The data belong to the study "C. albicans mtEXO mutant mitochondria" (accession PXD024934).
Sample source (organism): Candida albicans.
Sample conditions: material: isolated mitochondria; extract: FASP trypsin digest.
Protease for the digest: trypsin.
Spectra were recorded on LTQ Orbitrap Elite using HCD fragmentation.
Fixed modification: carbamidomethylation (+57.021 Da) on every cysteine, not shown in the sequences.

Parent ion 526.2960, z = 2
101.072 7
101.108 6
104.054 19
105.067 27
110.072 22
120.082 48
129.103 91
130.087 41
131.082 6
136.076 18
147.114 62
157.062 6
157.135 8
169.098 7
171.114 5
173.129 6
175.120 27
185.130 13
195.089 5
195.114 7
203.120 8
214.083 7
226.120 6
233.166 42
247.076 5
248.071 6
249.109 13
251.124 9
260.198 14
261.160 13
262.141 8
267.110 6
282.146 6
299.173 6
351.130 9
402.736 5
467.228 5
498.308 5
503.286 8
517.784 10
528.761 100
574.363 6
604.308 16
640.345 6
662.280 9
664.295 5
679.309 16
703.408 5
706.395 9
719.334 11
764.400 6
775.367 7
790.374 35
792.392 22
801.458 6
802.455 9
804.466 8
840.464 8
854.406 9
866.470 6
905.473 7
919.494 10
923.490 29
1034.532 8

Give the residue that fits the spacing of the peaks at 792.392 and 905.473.
Spacing 113.081 -> leucine or isoleucine (L/I), residue mass 113.084.

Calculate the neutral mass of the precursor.
Neutral mass = 2 × (m/z − 1.00728) = 1050.577 Da.

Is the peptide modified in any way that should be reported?
No reportable modification.

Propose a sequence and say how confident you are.
KGYESNLLK (99%)

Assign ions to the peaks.
y1-18: 129.103
y1: 147.114
y1-17: 130.087
y8: 923.490
b7: 792.392
immonium Y: 136.076
b6: 679.309
y2: 260.198
precursor-17^2: 517.784
b6-17: 662.280
b2-17: 169.098
b8: 905.473
b7-17: 775.367
a7: 764.400
a1: 101.108
y7: 866.470
y5: 574.363
y6: 703.408

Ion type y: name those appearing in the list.
y1, y2, y5, y6, y7 and y8.

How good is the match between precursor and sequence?
Calc. m/z 526.2928, error +6.2 ppm.